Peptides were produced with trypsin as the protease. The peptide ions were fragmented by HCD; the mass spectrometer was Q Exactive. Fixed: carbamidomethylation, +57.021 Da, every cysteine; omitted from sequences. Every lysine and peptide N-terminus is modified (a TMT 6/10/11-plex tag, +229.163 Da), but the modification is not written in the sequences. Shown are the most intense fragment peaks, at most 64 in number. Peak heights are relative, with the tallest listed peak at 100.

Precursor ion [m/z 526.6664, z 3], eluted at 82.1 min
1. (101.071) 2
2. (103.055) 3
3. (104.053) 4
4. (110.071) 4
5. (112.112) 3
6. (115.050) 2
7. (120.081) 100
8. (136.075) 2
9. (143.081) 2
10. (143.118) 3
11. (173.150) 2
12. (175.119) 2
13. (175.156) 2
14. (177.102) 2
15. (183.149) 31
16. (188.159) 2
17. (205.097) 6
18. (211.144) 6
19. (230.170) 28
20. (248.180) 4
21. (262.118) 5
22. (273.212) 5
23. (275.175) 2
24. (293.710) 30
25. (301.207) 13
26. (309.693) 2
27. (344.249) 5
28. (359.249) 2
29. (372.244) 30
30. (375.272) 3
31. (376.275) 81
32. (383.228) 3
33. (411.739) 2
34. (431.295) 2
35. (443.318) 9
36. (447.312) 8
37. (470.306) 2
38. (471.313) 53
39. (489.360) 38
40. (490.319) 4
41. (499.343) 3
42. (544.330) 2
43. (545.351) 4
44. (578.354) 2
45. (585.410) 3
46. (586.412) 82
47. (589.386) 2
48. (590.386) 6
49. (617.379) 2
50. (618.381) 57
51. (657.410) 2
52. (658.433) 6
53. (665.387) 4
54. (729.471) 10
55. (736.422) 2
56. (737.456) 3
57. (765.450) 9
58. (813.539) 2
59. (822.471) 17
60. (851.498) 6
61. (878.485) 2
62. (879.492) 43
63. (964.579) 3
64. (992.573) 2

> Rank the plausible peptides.
AAVFFGGLPIK (confidence 0.99)

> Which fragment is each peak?
115.050 -> internal GG, 120.081 -> imm(F), 177.102 -> internal FG-CO, 183.149 -> internal LP-CO, 205.097 -> internal FG, 211.144 -> internal LP, 230.170 -> tag ion, 262.118 -> internal FGG, 273.212 -> a1, 293.710 -> y3 2+, 301.207 -> b1, 344.249 -> a2, 359.249 -> y1-NH3, 372.244 -> b2, 376.275 -> y1, 443.318 -> a3, 471.313 -> b3, 489.360 -> y2, 586.412 -> y3, 590.386 -> a4, 618.381 -> b4, 737.456 -> a5, 765.450 -> b5, 813.539 -> y6, 822.471 -> b6, 851.498 -> a7, 879.492 -> b7, 964.579 -> a8, 992.573 -> b8

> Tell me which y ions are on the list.
y1, y2, y3 and y6.

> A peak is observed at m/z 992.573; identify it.
For m/z 992.573, the assignment is b8: the first 8 residues (AAVFFGGL), charge 1+.

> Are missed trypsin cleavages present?
None present.

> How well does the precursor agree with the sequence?
The calculated m/z equals 526.6655; accordingly, the error equals +1.7 ppm.